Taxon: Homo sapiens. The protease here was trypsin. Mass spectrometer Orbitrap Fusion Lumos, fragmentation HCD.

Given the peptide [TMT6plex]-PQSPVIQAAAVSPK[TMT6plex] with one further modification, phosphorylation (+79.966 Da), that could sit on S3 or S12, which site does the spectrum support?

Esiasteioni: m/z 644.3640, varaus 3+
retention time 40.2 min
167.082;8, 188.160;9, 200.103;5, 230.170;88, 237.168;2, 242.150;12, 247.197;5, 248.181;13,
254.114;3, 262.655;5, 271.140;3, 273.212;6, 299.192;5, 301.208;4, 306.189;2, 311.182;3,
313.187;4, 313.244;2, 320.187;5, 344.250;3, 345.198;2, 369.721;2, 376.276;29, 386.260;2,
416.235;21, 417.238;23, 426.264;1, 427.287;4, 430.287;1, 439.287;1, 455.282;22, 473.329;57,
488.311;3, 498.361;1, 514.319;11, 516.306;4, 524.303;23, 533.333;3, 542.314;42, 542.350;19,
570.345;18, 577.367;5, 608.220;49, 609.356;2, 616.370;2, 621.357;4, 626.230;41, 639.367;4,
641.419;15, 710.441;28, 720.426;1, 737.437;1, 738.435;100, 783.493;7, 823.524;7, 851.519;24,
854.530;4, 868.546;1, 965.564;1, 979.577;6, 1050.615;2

The modified residue is S12: [TMT6plex]-PQSPVIQAAAVS[Phospho]PK[TMT6plex]. With the modification on S12 there is a fit to b3 at 542.314, b5 at 738.435 and b6 at 851.519; with it on S3 there is not.

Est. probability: 99%
Peaks accounted for:
738.435 b5
230.170 intact tag
473.329 y2
542.314 b3
376.276 y1
710.441 a5
851.519 b6
524.303 b3-H2O
455.282 b2
542.350 y3-H3PO4
641.419 y4-H3PO4
242.150 int. IQ
514.319 a3
823.524 a6
783.493 y6-H3PO4
979.577 b7
200.103 int. QA
427.287 a2
621.357 b4-H2O
639.367 b4
854.530 y7-H3PO4
313.187 int. IQA
271.140 int. QAA
237.168 y2(2+)
1050.615 b8
720.426 b5-H2O